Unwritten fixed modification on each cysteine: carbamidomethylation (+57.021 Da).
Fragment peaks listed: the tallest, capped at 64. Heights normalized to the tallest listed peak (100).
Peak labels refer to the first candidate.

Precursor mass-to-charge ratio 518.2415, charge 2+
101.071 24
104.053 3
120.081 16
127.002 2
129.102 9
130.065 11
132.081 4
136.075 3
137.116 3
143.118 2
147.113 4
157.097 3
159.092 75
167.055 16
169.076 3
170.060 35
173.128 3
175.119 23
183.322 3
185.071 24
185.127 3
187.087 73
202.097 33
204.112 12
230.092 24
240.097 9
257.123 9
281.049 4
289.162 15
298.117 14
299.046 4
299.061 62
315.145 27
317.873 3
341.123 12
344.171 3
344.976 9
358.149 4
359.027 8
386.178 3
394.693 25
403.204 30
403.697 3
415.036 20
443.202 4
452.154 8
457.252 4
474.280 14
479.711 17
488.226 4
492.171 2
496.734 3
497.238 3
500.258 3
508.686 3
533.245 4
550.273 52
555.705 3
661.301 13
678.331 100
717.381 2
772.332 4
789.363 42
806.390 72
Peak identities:
* 175.119 = y(1)
* 289.162 = y(2)
* 403.204 = y(3)
* 550.273 = y(4)
* 678.331 = y(5)
* 806.390 = y(6)
* 403.697 = y(6)^2
* 230.092 = b(1)
* 358.149 = b(2)
* 386.178 = y(3)-NH3
* 533.245 = y(4)-NH3
* 661.301 = y(5)-NH3
* 789.363 = y(6)-NH3
* 341.123 = b(2)-NH3
* 202.097 = a(1)
* 257.123 = internal QQ
* 101.071 = immonium Q
* 120.081 = immonium F
* 159.092 = immonium W
Interpretation: [+43.0058]-WQQFNNR (99%)
Chemical formula: C45H62N16O13
Calculated monoisotopic mass: 1034.4682 Da
Error: +0.2 ppm
Cleavages seen: 6 of 6
Source protein: Survival of motor neuron-related-splicing factor 30 (SMNDC1, O75940)
Protein's organism: Homo sapiens
Neutral mass: 1034.468 Da
Order not shown by the fragments: none

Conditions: Sample: Homo sapiens. Experimental condition: material: cells; strain: 143B.TK- and its rho0 derivative (mixed); method: SILAC labelling, Q Exactive; silac mix: rho0 cells versus parental 143B.TK- cells. Proteolysis: trypsin. Note that fragmentation was by HCD.